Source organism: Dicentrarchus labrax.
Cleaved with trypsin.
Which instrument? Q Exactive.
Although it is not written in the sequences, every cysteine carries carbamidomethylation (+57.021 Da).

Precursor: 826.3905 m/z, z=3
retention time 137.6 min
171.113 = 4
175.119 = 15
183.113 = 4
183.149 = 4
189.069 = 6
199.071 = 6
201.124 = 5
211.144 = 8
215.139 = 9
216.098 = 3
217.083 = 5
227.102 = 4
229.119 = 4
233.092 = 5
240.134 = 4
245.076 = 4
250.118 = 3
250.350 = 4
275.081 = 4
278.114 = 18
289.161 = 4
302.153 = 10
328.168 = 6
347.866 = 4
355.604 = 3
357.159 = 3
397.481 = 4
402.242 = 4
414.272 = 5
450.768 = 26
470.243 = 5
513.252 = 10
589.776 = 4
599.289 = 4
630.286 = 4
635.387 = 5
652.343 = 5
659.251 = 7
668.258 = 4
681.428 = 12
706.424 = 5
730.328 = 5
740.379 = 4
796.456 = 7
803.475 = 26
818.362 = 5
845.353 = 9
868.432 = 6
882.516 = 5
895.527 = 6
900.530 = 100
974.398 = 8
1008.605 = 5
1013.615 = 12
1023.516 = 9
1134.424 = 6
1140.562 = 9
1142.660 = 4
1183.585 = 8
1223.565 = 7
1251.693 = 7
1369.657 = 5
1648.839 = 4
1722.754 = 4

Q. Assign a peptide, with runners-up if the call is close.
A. MPVCIEDECNSELPPASLLFR
Estimated probability: 0.99

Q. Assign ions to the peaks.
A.
175.12 → y1
183.11 → internal SL-H2O
183.15 → internal LP-CO
199.07 → internal SE-H2O
201.12 → internal SL
211.14 → internal LP
217.08 → internal SE
245.08 → internal ED
275.08 → internal CN
328.17 → b3
357.16 → internal PVC
402.24 → y7 2+
450.77 → y8 2+
470.24 → internal PVCI
599.29 → internal PVCIE
635.39 → y5
706.42 → y6
730.33 → b6
803.48 → y7
845.35 → b7
882.52 → y8-H2O
900.53 → y8
974.40 → b8
1013.62 → y9
1134.42 → b9
1142.66 → y10

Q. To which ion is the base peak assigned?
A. Ion: y8. m/z: 900.530. Corresponds to the last 8 residues (PPASLLFR), charge 1+.

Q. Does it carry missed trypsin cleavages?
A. The peptide contains none.

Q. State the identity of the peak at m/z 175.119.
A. m/z 175.119: y1, the last residue (R), charge 1+.